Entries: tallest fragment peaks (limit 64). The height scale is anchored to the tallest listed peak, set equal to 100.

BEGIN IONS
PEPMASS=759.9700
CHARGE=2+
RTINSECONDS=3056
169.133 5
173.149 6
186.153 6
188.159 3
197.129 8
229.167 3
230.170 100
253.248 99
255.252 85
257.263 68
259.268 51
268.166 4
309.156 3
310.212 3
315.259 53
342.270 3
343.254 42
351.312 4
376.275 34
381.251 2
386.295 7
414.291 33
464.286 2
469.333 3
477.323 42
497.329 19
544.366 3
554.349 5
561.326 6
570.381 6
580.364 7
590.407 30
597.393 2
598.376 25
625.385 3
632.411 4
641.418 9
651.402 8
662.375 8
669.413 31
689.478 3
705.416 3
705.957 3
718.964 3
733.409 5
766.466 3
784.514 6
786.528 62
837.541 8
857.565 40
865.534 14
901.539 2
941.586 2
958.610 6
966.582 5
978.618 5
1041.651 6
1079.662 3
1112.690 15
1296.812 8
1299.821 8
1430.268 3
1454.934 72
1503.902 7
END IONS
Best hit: (+229.16)-IAM(+15.99)TAPVITK(+229.16) 0.99
Mods: a TMT 6/10/11-plex tag on the N-terminus, oxidation on M3 and a TMT 6/10/11-plex tag on K10 | Theoretical neutral mass: 1517.9257 Da | Intensity explained: 54% | Backbone bonds with an ion: 9 of 9 | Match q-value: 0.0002 | Protein match: SOUL heme-binding family protein (KIW84_076631, A0A9D4VYD1) | Residues: 103-112 | Species: Pisum sativum | Neutral mass: 1517.925 Da
What each peak is: whole tag at 230.170 | APV internal at 268.166 | PVI internal at 310.212 | a1 at 315.259 | b1 at 343.254 | y1 at 376.275 | APVI internal at 381.251 | a2 at 386.295 | b2 at 414.291 | y2 at 477.323 | b3-CH4SO at 497.329 | b3 at 561.326 | y3 at 590.407 | b4-CH4SO at 598.376 | b4 at 662.375 | b5-CH4SO at 669.413 | y4 at 689.478 | a5 at 705.416 | b5 at 733.409 | b6-CH4SO at 766.466 | y5 at 786.528 | y6 at 857.565 | b7-CH4SO at 865.534 | y7-NH3 at 941.586 | y7 at 958.610 | b8-CH4SO at 978.618 | y8-CH4SO at 1041.651 | b9-CH4SO at 1079.662 | y9-CH4SO at 1112.690

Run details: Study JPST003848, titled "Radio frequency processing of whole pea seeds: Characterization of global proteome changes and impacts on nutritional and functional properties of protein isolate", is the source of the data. In terms of species, the sample is from Lathyrus oleraceus subsp. oleraceus. Sample conditions: material: seed protein isolate. Enzyme used for proteolysis: trypsin. Data were collected on Q Exactive.